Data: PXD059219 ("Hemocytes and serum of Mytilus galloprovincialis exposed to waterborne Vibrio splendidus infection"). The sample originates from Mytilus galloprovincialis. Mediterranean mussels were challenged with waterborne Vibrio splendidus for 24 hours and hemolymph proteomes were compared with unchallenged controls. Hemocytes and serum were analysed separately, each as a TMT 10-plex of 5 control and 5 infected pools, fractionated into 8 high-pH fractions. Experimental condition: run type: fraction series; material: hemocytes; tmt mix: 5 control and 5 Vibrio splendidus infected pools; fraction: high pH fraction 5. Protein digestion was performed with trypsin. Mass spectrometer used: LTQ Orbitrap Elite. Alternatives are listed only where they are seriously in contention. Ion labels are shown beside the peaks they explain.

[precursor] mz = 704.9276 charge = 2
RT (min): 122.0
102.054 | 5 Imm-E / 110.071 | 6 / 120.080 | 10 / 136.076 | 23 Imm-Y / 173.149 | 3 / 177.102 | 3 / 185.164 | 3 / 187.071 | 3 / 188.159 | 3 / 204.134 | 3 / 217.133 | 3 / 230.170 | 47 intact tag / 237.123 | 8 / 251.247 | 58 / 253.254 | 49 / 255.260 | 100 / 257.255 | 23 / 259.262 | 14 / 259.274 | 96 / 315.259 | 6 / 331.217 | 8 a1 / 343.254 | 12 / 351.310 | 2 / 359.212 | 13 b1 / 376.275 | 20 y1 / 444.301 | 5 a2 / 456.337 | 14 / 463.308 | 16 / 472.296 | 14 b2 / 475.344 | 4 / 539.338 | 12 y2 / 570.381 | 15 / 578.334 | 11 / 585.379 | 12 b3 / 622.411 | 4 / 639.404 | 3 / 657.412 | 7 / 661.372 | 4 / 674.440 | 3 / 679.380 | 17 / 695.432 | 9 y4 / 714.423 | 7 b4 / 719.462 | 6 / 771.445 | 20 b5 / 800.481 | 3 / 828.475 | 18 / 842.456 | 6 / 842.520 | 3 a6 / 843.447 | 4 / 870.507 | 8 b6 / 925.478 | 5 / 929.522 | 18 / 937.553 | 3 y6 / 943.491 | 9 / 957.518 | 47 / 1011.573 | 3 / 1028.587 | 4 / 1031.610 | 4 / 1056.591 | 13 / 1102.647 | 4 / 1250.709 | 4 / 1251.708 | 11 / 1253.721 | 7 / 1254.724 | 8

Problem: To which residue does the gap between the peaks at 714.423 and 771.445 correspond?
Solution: With a residue mass of 57.021, glycine (G) matches the gap of 57.022.

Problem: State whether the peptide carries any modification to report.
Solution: Yes. The peptide carries the following: a TMT 6/10/11-plex tag on the N-terminus and a TMT 6/10/11-plex tag on K8.

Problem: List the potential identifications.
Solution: [+229.1629]-ELLEGVYK[+229.1629]
Confidence: near certain
Next best: -